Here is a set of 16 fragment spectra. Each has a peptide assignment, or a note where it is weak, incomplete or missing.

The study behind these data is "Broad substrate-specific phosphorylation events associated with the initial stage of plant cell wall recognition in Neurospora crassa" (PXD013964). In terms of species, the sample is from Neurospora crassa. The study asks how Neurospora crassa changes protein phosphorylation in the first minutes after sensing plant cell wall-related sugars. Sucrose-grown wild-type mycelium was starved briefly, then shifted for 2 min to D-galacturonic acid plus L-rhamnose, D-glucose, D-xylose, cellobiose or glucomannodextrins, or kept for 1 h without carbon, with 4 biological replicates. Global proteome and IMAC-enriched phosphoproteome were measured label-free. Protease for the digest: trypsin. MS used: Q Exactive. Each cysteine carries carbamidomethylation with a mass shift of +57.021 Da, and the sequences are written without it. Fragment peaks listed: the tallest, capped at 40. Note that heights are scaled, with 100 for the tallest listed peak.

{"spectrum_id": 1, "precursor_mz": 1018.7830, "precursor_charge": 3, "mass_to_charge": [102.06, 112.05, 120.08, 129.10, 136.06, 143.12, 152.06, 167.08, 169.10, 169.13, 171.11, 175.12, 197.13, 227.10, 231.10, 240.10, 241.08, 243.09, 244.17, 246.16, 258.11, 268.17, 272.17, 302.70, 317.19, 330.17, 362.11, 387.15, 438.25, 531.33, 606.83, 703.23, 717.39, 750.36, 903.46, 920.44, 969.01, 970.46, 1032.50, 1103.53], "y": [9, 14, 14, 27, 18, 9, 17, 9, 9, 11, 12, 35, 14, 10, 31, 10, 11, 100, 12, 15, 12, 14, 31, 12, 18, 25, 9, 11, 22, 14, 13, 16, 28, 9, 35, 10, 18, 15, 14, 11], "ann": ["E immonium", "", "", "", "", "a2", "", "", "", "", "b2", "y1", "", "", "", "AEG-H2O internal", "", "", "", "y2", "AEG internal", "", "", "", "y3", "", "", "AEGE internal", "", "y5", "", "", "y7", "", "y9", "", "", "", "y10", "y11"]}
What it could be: {"GLAGAS[+79.9663]NPALM[+15.9949]AGGLDAEGSDAEGEGETLAAR": "about even", "GLAGASNPALM[+15.9949]AGGLDAEGS[+79.9663]DAEGEGETLAAR": "less likely"}
The fragments leave the site open.
Neutral mass: 3053.327 Da

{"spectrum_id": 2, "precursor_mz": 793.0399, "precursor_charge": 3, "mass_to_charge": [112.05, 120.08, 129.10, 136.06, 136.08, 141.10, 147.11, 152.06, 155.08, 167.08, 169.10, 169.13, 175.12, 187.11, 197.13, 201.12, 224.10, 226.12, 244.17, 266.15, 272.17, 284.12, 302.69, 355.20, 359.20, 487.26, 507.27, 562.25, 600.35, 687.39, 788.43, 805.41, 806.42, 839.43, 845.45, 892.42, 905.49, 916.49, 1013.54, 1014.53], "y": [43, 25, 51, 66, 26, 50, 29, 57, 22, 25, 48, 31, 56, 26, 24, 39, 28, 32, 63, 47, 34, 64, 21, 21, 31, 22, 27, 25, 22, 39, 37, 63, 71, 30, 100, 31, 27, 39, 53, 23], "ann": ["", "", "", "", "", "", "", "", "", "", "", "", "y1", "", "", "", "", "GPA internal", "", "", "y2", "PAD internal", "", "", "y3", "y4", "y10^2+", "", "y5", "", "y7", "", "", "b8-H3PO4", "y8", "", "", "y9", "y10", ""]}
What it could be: {"KS[+79.9663]PSQESLPADSGPAGTSLQSPR": "about even", "KSPSQES[+79.9663]LPADSGPAGTSLQSPR": "less likely", "KSPS[+79.9663]QESLPADSGPAGTSLQSPR": "less likely"}
The fragments leave the site open.
Neutral mass: 2376.098 Da

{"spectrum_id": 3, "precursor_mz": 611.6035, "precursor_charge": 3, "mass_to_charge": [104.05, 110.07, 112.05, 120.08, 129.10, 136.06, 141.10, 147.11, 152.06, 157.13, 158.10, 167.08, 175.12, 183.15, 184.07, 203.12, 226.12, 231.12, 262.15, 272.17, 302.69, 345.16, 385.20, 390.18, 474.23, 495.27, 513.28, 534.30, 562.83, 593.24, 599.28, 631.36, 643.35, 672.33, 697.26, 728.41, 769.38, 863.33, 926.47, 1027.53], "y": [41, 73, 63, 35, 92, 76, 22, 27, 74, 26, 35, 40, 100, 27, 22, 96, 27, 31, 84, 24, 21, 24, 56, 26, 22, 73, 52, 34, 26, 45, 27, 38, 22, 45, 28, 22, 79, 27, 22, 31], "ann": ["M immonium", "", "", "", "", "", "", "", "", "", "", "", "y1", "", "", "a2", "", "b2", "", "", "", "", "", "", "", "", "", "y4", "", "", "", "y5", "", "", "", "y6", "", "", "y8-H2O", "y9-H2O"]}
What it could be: {"MVS[+79.9663]TGTMTESPPPVYR": "highly likely"}
Calculated mass: 1831.7886 Da | Share of listed intensity explained: 24% | Neutral mass: 1831.789 Da

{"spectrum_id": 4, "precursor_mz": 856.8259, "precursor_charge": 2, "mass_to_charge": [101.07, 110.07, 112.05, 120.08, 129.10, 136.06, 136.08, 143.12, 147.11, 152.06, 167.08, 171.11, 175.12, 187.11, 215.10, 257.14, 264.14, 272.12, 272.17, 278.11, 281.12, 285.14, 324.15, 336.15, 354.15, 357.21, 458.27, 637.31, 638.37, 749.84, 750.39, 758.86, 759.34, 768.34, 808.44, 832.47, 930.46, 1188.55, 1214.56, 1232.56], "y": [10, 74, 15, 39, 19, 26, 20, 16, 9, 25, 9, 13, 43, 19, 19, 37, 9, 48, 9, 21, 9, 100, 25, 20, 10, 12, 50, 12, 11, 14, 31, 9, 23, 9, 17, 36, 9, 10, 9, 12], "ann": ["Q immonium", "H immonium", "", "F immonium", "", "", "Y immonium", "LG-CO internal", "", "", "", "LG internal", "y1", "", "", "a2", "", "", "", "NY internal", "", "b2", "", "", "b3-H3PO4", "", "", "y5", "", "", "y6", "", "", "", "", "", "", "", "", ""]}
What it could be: {"HFS[+79.9663]QTS[+79.9663]DLGNYQR": "about even", "HFS[+79.9663]QT[+79.9663]SDLGNYQR": "less likely", "HFSQT[+79.9663]S[+79.9663]DLGNYQR": "less likely"}
The fragments leave the site open.
Neutral mass: 1711.637 Da

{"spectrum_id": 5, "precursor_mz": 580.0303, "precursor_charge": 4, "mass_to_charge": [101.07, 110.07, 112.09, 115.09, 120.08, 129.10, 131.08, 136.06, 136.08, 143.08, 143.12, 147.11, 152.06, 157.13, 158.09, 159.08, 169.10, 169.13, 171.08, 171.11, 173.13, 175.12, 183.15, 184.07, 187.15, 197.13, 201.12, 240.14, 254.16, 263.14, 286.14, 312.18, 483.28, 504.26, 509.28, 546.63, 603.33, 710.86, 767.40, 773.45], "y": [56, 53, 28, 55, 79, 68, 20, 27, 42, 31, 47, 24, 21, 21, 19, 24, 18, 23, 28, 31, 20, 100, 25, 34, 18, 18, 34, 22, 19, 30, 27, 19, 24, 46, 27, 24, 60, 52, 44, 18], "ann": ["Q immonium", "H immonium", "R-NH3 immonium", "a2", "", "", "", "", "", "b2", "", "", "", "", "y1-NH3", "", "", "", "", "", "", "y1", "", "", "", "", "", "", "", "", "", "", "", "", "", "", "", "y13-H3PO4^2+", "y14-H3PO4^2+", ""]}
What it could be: {"AAQSAGTVLSNS[+79.9663]PIRHDSVNGR": "less likely", "AAQSAGTVLS[+79.9663]NSPIRHDSVNGR": "less likely", "AAQSAGTVLSNSPIRHDS[+79.9663]VNGR": "less likely"}
The fragments leave the site open.
Neutral mass: 2316.092 Da

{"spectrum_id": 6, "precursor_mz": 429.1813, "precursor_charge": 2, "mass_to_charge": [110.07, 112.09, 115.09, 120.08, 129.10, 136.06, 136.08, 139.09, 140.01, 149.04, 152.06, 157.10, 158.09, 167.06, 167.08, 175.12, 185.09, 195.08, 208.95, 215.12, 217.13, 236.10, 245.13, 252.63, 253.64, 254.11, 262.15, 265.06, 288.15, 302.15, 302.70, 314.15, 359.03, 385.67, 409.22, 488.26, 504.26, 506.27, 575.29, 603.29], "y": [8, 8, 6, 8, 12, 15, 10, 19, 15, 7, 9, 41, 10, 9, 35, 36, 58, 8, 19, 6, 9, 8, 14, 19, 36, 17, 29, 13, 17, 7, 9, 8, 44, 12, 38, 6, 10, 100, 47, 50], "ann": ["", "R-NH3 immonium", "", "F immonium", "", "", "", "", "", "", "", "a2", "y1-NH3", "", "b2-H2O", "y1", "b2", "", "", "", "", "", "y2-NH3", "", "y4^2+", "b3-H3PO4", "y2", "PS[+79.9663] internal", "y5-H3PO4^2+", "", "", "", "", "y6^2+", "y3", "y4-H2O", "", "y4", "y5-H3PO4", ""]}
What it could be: {"SPS[+79.9663]PFSR": "almost certain"}
Calculated mass: 856.3480 Da | Share of listed intensity explained: 63% | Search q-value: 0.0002 | Neutral mass: 856.348 Da

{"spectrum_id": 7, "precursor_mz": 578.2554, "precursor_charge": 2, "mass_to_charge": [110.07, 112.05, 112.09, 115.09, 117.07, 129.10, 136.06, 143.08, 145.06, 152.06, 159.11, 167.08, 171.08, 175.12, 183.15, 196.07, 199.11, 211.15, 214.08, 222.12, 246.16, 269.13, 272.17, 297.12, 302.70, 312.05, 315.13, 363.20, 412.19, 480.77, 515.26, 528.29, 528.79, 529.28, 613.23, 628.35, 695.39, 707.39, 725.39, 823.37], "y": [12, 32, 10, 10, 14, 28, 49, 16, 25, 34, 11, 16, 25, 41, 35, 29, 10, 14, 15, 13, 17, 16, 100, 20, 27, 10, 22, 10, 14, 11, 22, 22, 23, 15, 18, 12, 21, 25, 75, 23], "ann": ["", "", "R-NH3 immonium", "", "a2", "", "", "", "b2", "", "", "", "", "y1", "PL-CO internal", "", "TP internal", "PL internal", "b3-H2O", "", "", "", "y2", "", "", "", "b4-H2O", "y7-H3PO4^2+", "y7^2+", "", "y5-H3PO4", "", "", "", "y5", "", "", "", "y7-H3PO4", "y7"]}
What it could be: {"GSSTPLSSS[+79.9663]PR": "highly likely", "GSSTPLS[+79.9663]SSPR": "less likely"}
The fragments leave the site open.
Calculated mass: 1154.4969 Da | Share of listed intensity explained: 48% | Neutral mass: 1154.496 Da

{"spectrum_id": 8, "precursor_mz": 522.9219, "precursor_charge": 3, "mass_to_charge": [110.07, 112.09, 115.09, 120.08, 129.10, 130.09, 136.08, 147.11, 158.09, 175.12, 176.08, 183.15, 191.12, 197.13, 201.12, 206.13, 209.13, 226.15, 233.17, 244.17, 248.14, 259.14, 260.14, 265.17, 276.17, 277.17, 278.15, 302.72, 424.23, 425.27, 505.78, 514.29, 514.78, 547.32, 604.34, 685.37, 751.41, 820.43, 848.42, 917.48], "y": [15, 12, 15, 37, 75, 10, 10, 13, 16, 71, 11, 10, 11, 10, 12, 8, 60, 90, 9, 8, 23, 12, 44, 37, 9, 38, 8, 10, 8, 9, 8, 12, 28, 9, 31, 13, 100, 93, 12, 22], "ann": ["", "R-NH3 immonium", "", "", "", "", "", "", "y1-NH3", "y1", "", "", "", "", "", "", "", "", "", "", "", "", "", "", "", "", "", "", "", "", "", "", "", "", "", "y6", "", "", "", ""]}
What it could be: {"KSSGELT[+79.9663]VPLDNAR": "about even", "KSS[+79.9663]GELTVPLDNAR": "less likely", "KS[+79.9663]SGELTVPLDNAR": "less likely"}
The fragments leave the site open.
Neutral mass: 1565.744 Da

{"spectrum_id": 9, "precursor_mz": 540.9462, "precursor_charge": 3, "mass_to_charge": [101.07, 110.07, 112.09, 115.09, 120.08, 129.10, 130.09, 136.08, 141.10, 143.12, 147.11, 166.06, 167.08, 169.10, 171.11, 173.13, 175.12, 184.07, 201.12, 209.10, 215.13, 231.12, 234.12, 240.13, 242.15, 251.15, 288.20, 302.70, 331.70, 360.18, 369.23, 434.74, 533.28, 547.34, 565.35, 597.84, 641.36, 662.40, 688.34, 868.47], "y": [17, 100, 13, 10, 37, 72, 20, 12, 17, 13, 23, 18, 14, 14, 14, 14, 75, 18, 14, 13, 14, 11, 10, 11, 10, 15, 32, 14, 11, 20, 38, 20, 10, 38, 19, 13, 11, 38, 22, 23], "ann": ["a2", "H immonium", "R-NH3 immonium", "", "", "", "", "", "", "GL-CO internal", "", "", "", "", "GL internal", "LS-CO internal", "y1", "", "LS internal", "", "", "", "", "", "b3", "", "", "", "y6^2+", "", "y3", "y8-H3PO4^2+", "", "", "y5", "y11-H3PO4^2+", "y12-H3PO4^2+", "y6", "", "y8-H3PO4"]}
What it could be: {"AGLSPTKHS[+79.9663]PPVPPR": "almost certain"}
Calculated mass: 1619.8185 Da | Share of listed intensity explained: 49% | Neutral mass: 1619.817 Da

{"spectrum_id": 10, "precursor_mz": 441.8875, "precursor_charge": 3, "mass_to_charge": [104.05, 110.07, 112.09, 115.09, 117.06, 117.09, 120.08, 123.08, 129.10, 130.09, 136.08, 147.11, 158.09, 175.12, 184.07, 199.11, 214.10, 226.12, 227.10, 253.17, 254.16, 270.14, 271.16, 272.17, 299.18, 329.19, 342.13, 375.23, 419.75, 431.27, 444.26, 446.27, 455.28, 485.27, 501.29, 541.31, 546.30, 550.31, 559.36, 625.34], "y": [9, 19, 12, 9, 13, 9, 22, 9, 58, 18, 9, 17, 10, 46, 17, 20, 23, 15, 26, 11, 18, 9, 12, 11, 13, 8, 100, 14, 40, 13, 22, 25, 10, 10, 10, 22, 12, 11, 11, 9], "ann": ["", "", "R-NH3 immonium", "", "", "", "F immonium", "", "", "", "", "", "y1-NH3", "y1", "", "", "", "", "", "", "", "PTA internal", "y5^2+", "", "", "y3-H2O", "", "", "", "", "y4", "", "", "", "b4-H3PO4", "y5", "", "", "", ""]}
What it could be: {"RKFS[+79.9663]PSPPTAR": "more likely than not", "RKFSPS[+79.9663]PPTAR": "less likely"}
The fragments leave the site open.
Neutral mass: 1322.641 Da

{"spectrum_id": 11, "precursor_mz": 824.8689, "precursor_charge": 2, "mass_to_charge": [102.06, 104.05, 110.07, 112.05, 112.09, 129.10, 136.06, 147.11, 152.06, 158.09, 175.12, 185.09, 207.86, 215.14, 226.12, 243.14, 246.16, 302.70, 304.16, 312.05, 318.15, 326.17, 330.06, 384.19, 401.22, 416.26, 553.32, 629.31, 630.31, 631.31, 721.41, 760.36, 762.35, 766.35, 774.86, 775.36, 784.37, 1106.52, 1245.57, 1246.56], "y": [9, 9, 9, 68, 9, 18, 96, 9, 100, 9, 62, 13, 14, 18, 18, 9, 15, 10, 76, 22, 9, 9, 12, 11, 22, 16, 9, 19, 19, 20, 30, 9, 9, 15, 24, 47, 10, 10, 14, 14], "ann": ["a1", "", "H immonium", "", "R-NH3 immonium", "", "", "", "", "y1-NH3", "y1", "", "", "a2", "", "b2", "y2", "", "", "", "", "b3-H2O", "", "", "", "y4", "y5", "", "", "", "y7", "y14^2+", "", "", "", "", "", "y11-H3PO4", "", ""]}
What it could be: {"ELTTDSNS[+79.9663]PAHAVAR": "about even", "ELTTDS[+79.9663]NSPAHAVAR": "about even", "ELTT[+79.9663]DSNSPAHAVAR": "less likely", "ELT[+79.9663]TDSNSPAHAVAR": "less likely"}
The fragments leave the site open.
Neutral mass: 1647.723 Da

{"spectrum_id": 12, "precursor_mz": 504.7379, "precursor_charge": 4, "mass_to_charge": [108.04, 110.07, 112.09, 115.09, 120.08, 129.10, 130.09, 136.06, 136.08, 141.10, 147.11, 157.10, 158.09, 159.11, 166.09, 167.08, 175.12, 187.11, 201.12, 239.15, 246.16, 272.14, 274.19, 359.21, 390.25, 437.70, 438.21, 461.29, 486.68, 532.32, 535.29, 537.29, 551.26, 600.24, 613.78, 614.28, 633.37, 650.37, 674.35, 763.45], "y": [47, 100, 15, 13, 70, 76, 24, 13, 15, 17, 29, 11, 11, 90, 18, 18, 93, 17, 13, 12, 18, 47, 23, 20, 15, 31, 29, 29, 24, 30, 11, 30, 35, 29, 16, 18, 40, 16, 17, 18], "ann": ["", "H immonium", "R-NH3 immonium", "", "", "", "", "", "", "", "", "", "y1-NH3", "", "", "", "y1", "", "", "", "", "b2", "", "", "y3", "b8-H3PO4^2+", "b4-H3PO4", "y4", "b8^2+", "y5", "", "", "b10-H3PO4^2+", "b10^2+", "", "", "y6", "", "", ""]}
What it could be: {"RDPS[+79.9663]PSHDINPSTAASKR": "highly likely", "RDPSPS[+79.9663]HDINPSTAASKR": "less likely"}
The fragments leave the site open.
Calculated mass: 2014.9222 Da | Share of listed intensity explained: 44% | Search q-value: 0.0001 | Neutral mass: 2014.922 Da

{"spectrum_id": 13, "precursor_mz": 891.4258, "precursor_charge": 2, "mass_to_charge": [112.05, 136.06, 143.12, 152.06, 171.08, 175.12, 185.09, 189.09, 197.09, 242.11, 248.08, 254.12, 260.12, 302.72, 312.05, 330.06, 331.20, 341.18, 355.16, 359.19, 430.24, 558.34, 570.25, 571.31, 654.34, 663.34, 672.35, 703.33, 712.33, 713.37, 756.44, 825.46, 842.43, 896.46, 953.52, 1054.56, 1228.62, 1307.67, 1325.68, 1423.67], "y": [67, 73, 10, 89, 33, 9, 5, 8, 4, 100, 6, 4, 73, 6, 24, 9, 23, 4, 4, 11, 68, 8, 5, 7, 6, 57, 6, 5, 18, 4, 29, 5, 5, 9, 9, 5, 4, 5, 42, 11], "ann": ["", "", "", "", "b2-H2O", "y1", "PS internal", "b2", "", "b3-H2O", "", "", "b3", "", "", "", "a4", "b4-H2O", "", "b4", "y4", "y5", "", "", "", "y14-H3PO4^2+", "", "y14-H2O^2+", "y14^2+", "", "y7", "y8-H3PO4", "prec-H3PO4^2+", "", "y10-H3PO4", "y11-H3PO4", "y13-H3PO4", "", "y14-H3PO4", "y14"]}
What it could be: {"TSAVPSSTGAS[+79.9663]PTKPSAR": "almost certain"}
Calculated mass: 1780.8357 Da | Share of listed intensity explained: 61% | Neutral mass: 1780.837 Da

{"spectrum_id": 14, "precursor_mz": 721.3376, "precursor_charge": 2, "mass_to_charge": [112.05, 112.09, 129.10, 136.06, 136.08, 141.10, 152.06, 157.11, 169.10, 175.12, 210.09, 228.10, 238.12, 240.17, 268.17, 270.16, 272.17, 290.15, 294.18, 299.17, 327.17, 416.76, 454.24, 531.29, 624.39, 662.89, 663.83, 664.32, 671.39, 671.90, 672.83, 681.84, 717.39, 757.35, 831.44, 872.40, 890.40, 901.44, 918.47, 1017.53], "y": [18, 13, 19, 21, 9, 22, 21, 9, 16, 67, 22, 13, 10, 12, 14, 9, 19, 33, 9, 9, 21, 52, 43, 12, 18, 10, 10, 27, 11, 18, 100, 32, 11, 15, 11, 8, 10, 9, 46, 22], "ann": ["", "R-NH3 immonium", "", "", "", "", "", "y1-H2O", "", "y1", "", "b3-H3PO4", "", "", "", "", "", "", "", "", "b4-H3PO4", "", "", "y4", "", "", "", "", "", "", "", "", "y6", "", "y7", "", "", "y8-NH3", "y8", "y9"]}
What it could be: {"ASS[+79.9663]VVSNSVLNER": "more likely than not", "AS[+79.9663]SVVSNSVLNER": "less likely"}
The fragments leave the site open.
Neutral mass: 1440.661 Da

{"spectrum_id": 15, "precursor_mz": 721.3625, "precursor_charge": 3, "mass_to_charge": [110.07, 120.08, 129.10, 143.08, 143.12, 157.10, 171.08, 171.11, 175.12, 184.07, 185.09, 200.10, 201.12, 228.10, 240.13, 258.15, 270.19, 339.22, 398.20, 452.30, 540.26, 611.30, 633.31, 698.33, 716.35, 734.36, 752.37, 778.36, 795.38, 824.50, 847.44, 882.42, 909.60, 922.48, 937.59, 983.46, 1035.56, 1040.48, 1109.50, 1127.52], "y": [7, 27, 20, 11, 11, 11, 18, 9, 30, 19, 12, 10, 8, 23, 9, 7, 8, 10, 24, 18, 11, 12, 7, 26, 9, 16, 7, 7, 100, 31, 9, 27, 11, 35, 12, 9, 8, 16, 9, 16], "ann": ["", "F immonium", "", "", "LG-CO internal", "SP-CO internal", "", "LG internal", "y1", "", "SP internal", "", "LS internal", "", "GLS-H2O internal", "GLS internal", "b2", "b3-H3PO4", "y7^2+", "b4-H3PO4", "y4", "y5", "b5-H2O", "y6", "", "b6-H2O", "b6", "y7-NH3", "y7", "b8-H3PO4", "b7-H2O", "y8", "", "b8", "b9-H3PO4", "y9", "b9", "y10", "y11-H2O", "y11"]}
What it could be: {"RLS[+79.9663]ITTLGLSGTSPSASFMR": "almost certain"}
Calculated mass: 2161.0603 Da | Share of listed intensity explained: 81% | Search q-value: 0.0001 | Neutral mass: 2161.066 Da

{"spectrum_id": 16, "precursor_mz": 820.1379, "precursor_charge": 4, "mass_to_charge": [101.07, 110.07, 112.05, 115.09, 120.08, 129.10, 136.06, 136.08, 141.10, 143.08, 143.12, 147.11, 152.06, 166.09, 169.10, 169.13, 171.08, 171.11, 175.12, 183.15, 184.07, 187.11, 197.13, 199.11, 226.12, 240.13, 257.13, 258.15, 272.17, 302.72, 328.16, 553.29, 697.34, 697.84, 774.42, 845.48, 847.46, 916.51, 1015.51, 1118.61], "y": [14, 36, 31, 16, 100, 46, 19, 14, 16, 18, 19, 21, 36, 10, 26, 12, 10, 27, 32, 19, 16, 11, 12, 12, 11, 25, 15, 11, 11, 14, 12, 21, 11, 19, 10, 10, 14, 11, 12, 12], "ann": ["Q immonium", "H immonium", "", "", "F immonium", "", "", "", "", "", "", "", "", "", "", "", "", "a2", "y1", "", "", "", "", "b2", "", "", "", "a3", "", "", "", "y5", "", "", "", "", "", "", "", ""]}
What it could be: {"TPSQTQHGAAATPPVSTPFSMAHAALS[+79.9663]PHGSR": "about even", "TPSQTQHGAAAT[+79.9663]PPVSTPFSMAHAALSPHGSR": "less likely"}
The fragments leave the site open.
Neutral mass: 3276.522 Da